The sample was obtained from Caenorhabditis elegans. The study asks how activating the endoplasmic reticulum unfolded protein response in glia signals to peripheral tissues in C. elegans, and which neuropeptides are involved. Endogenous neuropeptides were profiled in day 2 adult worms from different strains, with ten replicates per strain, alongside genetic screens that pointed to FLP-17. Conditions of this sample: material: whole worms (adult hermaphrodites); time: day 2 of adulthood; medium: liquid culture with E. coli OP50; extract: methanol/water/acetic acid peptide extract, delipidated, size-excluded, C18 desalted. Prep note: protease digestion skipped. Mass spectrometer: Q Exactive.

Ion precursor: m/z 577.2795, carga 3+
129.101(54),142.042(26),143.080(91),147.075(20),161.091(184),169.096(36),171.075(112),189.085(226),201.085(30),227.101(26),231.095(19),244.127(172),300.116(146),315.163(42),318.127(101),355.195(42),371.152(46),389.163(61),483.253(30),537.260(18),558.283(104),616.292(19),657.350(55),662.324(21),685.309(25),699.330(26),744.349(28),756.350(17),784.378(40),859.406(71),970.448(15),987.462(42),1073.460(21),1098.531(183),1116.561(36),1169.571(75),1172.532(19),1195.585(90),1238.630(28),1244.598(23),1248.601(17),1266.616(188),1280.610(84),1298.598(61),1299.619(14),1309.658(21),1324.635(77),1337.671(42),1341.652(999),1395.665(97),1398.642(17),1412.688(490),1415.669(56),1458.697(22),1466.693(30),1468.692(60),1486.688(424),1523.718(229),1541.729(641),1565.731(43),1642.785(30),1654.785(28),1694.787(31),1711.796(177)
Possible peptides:
1) STEAPEKQSDVKDAPAG (99%)
Modifications: none
Formula: C71H116N20O30
Precursor mass error: +0.0 ppm
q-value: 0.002
Protein match: Secreted protein (perm-2, O44145)
Protein's organism: Caenorhabditis elegans
Neutral mass: 1728.817 Da
Order not fixed by the main ion series: E6-K7, S9-D10, K12-D13
Peak assignments: y2 147.075, y3 244.127, y4 315.163, y6 558.283, y7 657.350, y9 859.406, y10 987.462, y12 1244.598, y13 1341.652, y14 1412.688, y15 1541.729, y16 1642.785, b2 189.085, b3 318.127, b4 389.163, b10 1073.460, b11 1172.532, b14 1486.688, b16 1654.785, y11-NH3 1098.531, y13-NH3 1324.635, y13-H2O 2+ 662.324, y14-NH3 1395.665, y15-H2O 1523.718, b2-H2O 171.075, b3-H2O 300.116, b4-H2O 371.152, b13-H2O 2+ 699.330, b15-H2O 1565.731, a2 161.091, a14 1458.697, int(AP) 169.096, int(EA) 201.085, int(PE) 227.101, int(TE) 231.095, int(PEK) 355.195, int(PEKQ) 483.253, int(PEKQSD) 685.309